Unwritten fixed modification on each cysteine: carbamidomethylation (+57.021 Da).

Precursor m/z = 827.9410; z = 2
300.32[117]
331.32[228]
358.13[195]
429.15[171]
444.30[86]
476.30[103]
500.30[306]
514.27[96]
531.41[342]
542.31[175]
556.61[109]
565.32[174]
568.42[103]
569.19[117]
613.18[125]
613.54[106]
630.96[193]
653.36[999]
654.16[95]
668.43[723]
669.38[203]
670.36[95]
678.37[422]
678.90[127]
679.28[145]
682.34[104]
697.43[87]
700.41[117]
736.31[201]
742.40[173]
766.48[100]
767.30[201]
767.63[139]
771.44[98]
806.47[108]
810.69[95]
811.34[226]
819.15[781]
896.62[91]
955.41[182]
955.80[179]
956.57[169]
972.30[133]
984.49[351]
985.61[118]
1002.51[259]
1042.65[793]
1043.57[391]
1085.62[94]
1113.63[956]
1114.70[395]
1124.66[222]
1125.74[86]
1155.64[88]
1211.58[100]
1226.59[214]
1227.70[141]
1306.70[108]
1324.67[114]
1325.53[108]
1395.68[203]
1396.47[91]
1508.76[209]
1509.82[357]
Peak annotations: 1113.63 is y11; 1042.65 is y10; 819.15 is precursor-H2O^2; 668.43 is y6; 678.37 is y13^2; 1114.70 is y11 iso1; 1043.57 is y10 iso1; 531.41 is y5; 331.32 is y3; 1124.66 is b11; 1226.59 is y12; 1508.76 is b15; 669.38 is y6 iso1; 1395.68 is b14; 767.30 is y7; 955.41 is y9; 542.31 is b5; 429.15 is b4; 1227.70 is y12 iso1; 613.18 is b6; 300.32 is b3; 700.41 is b7; 1324.67 is b13; 1306.70 is b13-H2O; 806.47 is y8-H2O; 1325.53 is b13 iso1; 682.34 is b7-H2O; 1211.58 is b12; 771.44 is y15^2; 514.27 is a5 or y5-NH3; 1125.74 is b11 iso1; 444.30 is y4
Rank 1: LADELASMGVHSIAIK
Assignment confidence: confident
Modified residues: none | Molecular formula: C72H123N19O23S | Theoretical neutral mass: 1653.8760 Da | Matched intensity: 59% | Cleavages seen: 13 of 15 | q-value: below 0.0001 | Source protein: pyruvate carboxylase (AB1Y20_022075, A0AB34JG84) | Residues: 781-796 | Precursor neutral mass: 1653.867 Da

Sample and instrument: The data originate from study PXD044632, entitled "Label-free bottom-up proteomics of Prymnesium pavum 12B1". Material from Prymnesium parvum was analysed. Sample details: strain: 12B1; material: lyophilized cell pellet; extract: tryptic peptides (urea/SDS lysate). Protease for the digest: trypsin. The peptide ions were fragmented by CID; the mass spectrometer was Orbitrap Fusion. Low-resolution MS/MS; allow 0.5 m/z on fragment masses.